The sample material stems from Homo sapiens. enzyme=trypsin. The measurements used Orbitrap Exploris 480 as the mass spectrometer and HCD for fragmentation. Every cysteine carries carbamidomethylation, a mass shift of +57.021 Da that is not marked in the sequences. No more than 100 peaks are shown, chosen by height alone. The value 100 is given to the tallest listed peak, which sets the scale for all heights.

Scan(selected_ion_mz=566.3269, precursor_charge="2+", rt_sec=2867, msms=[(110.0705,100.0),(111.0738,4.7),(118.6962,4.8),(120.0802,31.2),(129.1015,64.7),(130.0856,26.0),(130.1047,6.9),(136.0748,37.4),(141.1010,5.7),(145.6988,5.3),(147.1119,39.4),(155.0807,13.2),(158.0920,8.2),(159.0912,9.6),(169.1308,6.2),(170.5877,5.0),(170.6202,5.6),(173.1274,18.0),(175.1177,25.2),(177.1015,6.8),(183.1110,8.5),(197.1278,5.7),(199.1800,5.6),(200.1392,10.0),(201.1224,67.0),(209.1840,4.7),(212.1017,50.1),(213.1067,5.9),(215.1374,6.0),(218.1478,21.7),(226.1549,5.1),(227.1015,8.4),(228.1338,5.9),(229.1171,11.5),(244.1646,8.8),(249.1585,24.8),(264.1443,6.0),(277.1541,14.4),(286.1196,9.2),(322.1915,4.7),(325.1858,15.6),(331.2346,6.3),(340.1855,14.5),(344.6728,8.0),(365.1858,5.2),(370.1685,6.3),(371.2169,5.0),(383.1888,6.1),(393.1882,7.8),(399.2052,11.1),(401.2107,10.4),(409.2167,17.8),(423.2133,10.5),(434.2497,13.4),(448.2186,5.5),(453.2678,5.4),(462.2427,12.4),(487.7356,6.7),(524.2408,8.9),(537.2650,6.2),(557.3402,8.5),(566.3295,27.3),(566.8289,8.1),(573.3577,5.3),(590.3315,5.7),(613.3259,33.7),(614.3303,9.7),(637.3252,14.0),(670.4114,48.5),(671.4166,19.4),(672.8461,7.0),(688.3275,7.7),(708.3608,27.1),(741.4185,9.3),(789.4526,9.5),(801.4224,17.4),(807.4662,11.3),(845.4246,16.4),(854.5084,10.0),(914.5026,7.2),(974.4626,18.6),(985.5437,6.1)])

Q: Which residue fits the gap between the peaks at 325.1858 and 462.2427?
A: Observed 137.0569, residue mass 137.0589, matched to histidine (H).

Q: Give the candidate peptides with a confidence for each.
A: PNIHPELLAK
Confidence in the match: 99%
Competing matches: nothing close

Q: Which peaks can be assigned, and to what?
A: 110.0705 [imm(H)]; 111.0738 [imm(H) 13C]; 129.1015 [y1-H2O]; 130.0856 [y1-NH3]; 130.1047 [y1-H2O 13C]; 147.1119 [y1]; 200.1392 [y2-H2O]; 201.1224 [y2-NH3]; 212.1017 [b2]; 213.1067 [b2 13C]; 218.1478 [y2]; 227.1015 [internal-PE]; 228.1338 [internal-NI]; 325.1858 [b3]; 331.2346 [y3]; 340.1855 [internal-PEL]; 344.6728 [b6^2]; 401.2107 [b7^2]; 434.2497 [a4]; 453.2678 [internal-PELL]; 462.2427 [b4]; 566.3295 [p^2]; 566.8289 [p^2 13C]; 573.3577 [y5]; 670.4114 [y6]; 671.4166 [y6 13C]; 789.4526 [y7-H2O]; 801.4224 [b7]; 807.4662 [y7]; 914.5026 [b8]; 985.5437 [b9]

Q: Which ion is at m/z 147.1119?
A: mz=147.1119; ion=y1; description=the last residue (K), charge 1+